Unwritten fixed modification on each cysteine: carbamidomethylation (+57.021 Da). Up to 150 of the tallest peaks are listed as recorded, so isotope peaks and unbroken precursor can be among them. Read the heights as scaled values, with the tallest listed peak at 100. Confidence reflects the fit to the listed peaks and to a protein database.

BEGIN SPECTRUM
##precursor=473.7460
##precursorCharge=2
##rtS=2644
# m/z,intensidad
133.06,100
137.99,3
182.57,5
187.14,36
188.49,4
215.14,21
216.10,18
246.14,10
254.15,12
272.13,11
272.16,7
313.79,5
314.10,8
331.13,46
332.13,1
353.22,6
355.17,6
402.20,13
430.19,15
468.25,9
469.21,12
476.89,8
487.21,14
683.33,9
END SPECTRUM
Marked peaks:
* 133.06 = y1 +N
* 246.14 = y2 +I
* 216.10 = b2 +SQ
* 331.13 = b3 +D
* 430.19 = b4 +V
* 487.21 = b5 +G
* 314.10 = b3-NH3
* 469.21 = b5-H2O
* 402.20 = a4
* 187.14 = IT-CO internal
* 215.14 = IT internal
* 254.15 = GIT-H2O internal
* 272.13 = DVG internal
* 272.16 = GIT internal
* 332.13 = b3 13C
Peptide call: SQDVGITIN
Estimated confidence: secure
Modified residues: none; Precursor mass error: +0.8 ppm; Intensity explained: 85%; Bond coverage: 6 of 8; Observed mass: 945.477 Da; Specificity: one end was not made by the enzyme; Residues whose order the peaks leave open: S1-Q2, I6-T7

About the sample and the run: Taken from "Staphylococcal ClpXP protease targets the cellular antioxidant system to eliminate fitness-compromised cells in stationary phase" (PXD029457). The analysed material came from Staphylococcus aureus. The digest was prepared with trypsin. MS used: Orbitrap Fusion Lumos.